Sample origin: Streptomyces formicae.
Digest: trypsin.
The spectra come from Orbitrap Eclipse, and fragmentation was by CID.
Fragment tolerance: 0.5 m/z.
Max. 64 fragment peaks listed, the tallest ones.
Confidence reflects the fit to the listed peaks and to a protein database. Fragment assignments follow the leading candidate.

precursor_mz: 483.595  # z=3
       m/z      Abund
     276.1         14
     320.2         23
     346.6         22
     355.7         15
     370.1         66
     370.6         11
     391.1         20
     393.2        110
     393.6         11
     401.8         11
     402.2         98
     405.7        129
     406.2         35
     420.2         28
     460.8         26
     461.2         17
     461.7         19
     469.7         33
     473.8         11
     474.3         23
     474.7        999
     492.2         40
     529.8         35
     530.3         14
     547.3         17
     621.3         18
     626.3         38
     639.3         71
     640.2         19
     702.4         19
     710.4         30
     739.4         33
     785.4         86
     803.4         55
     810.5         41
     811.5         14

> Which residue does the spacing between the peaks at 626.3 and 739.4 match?
The match is leucine or isoleucine (L/I): gap 113.1, residue mass 113.1.

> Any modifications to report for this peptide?
Affirmative: a TMTpro tag on the N-terminus.

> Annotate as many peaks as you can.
{"320.2": "y5(2+)", "405.7": "b5(2+)", "474.3": "y4-H2O", "492.2": "y4", "529.8": "b7(2+)", "626.3": "b3", "639.3": "y5", "640.2": "y5+i", "710.4": "y6", "739.4": "b4", "810.5": "b5", "811.5": "b5+i"}

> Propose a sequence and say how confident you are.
{"[+304.2071]-GTYLAFTDTR": "confident, 99%"}

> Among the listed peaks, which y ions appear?
y4, y5 and y6.